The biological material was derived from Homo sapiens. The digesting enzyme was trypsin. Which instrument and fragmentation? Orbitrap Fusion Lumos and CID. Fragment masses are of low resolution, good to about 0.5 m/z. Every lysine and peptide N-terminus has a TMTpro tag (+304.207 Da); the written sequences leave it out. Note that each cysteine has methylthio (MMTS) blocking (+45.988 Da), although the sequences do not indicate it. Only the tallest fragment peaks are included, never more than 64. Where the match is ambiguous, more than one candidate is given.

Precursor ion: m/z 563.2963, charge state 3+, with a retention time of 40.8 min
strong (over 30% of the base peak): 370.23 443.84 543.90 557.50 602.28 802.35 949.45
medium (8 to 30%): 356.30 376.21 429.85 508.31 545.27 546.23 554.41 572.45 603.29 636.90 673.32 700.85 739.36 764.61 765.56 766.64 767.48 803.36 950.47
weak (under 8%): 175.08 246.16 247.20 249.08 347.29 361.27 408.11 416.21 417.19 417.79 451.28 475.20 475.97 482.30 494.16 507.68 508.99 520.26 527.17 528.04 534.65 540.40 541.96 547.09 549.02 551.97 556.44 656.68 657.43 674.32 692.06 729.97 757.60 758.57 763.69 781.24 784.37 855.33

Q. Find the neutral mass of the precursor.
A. Applying (m/z − 1.00728) × 3 yields 1686.867 Da.

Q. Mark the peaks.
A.
y1 +R	175.08
y3 +QL	416.21
y4 +E	545.27
y5 +Q	673.32
y6 +E	802.35
y7 +F	949.45
y7^2	475.20
y8^2 +H	543.90
y10^2 +PE	656.68
b1 +A	376.21
b3 +PE	602.28
b4 +H	739.36
b4^2	370.23
b5^2 +F	443.84
b6^2 +E	508.31
b7^2 +Q	572.45
b8^2 +E	636.90
b9^2 +Q	700.85
y6-18	784.37
parent-18^3	557.50
y3+i	417.19
y4+i	546.23
b3+i	603.29
y5+i	674.32
y6+i	803.36
y7+i	950.47

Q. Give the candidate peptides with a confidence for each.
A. APEHFEQEQLR
How sure: 99%
Also possible: none found

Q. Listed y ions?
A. y1, y3, y4, y5, y6, y7, y8 and y10.